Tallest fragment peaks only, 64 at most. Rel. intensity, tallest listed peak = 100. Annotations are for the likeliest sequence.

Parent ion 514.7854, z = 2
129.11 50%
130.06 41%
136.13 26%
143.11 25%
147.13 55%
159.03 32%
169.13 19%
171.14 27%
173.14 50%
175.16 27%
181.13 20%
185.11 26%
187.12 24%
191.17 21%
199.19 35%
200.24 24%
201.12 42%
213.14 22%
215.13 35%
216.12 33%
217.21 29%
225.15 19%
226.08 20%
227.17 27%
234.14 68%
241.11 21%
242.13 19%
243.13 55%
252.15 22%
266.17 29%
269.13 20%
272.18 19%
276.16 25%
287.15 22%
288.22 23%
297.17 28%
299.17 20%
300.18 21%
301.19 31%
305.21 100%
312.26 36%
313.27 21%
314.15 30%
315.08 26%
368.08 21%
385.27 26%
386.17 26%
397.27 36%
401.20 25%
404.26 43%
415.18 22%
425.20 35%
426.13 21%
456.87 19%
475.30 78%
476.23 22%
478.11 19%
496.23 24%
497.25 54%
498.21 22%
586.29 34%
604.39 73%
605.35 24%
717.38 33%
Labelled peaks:
147.13 y1 +K
234.14 y2 +S
305.21 y3 +A
404.26 y4 +V
475.30 y5 +A
604.39 y6 +E
717.38 y7 +L
199.19 b2 +(-17.03)-QS
312.26 b3 +L
425.20 b4 +L
129.11 y1-H2O
287.15 y3-H2O
288.22 y3-NH3
181.13 b2-H2O
171.14 a2
397.27 a4
476.23 y5 M+1
605.35 y6 M+1
Top hit: (-17.03)-QSLLEAVASK
Estimated probability: 99%
Mods: ammonia loss on the N-terminus
Chemical formula: C45H77N11O16
Calculated mass: 1027.5550 Da
Intensity explained: 39%
Backbone bonds with an ion: 8 of 9
Measured neutral mass: 1027.556 Da

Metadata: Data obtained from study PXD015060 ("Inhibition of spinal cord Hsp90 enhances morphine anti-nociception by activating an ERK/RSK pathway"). Sample: Mus musculus. Recorded for this sample: material: spinal cord lysate; extract: SDS-PAGE gel slice, in-gel trypsin digest. The spectra were recorded on Orbitrap Fusion Lumos. Expect fragment mass errors of up to 0.5 m/z.